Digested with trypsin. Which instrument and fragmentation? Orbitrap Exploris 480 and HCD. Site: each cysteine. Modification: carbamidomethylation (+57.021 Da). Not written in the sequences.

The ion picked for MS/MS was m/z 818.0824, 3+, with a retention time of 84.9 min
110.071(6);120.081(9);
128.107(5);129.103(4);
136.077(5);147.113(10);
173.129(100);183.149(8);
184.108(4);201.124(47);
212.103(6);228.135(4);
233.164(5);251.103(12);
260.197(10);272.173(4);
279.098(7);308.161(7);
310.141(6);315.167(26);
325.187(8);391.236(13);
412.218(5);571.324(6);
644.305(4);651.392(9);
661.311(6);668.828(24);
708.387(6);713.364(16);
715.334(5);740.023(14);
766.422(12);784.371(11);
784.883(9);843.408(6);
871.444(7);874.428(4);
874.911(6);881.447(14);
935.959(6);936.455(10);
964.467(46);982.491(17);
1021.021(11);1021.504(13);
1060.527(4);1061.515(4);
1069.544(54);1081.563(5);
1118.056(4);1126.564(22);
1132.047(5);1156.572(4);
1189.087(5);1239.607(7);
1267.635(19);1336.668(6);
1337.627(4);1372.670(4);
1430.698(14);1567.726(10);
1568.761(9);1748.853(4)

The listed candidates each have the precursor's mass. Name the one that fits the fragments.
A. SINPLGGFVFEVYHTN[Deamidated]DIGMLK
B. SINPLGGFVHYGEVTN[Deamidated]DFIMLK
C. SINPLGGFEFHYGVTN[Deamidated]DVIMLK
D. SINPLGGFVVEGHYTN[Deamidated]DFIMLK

SINPLGGFVHYGEVTN[Deamidated]DFIMLK, listed as B. Matched b and y ions per candidate: 13 for A, 20 for B, 11 for C and 17 for D.

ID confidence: near certain, 99%
Peaks accounted for: 147.11 = y1; 260.20 = y2; 391.24 = y3; 651.39 = y5; 766.42 = y6; 881.45 = y7; 982.49 = y8; 1081.56 = y9; 1267.64 = y11; 1430.70 = y12; 1567.73 = y13; 784.37 = y13²⁺; 935.96 = y16²⁺; 964.47 = y17²⁺; 1021.02 = y18²⁺; 1069.54 = y19²⁺; 713.36 = y19³⁺; 1126.56 = y20²⁺; 201.12 = b2; 315.17 = b3; 412.22 = b4; 129.10 = y1-H2O; 1060.53 = y19-H2O²⁺; 1118.06 = y20-NH3²⁺; 173.13 = a2; 184.11 = int(NP-CO); 212.10 = int(NP); 228.14 = int(IN); 325.19 = int(INP); 571.32 = int(PLGGFV); 110.07 = Imm-H; 120.08 = Imm-F; 136.08 = Imm-Y; 936.46 = y16²⁺+i